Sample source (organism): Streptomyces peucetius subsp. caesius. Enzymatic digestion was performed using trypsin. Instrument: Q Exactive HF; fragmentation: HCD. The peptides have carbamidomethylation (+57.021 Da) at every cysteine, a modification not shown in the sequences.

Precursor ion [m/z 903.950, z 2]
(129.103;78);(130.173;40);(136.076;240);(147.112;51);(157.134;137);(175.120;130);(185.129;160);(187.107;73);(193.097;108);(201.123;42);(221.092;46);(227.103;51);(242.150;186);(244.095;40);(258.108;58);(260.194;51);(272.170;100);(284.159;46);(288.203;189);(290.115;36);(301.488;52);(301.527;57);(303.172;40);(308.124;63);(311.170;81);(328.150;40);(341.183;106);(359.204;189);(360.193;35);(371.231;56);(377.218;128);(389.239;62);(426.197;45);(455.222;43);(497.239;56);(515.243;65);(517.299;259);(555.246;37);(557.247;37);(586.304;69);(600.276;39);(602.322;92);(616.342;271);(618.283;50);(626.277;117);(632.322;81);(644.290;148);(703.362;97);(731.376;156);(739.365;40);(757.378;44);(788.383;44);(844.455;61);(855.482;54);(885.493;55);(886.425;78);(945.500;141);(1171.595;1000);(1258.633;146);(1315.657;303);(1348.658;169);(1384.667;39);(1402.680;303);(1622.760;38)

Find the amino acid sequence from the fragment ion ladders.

Neutral mass 1805.885 Da (precursor m/z 903.950, 2+).

y-ion series, C-terminus onward, starting at 19.018 (water plus a proton):
y1 175.120: +156.102 = R
y2 272.170: +97.050 = P
y3 359.204: +87.034 = S
y ion 616.342: +257.138 = maybe E + K, or R + T; order not shown
y ion 731.376: +115.034 = D
y ion 844.455: +113.079 = L/I
y ion 945.500: +101.045 = T
y ion 1171.595: +226.095 = maybe E + P; order not shown
y ion 1258.633: +87.038 = S
y ion 1315.657: +57.024 = G
y ion 1402.680: +87.023 = S
y ion 1622.760: +220.080 = maybe G + Y; order not shown
Step from the final y ion to the whole peptide (MH+): 184.13 = maybe A + L/I; order not shown

b series, reading in from the N-terminus, initial value a proton (1.007):
b2 185.129: +184.122 = maybe A + L/I; order not shown
b3 242.150: +57.021 = G

Between the cleavages of b 242.150 and y 1402.680, by the precursor mass: 163.07 = Y

Together the steps give [184.122 Da]GYSGS[226.095 Da]TLD[257.138 Da]SPR, with each open stretch written as its mass. I and L are not distinguished.

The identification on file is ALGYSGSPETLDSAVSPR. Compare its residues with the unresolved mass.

AL weighs 184.121, for the gap of 184.122.
PE weighs 226.095, for the gap of 226.095.
SAV weighs 257.138, for the gap of 257.138.
The whole peptide comes to 1805.880 Da, against 1805.885 measured.

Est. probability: 0.99
Annotated peaks:
* 136.076 = imm Y
* 157.134 = a(2)
* 175.120 = y(1)
* 185.129 = b(2)
* 187.107 = VS internal
* 193.097 = GY-CO internal
* 221.092 = GY internal
* 227.103 = PE internal
* 242.150 = b(3)
* 272.170 = y(2)
* 284.159 = VSP internal
* 290.115 = GYS-H2O internal
* 308.124 = GYS internal
* 328.150 = PET internal
* 359.204 = y(3)
* 586.304 = y(11) 2+
* 616.342 = y(6)
* 618.283 = b(7)-H2O
* 731.376 = y(7)
* 844.455 = y(8)
* 945.500 = y(9)
* 1171.595 = y(11)
* 1258.633 = y(12)
* 1315.657 = y(13)
* 1384.667 = y(14)-H2O
* 1402.680 = y(14)
* 1622.760 = y(16)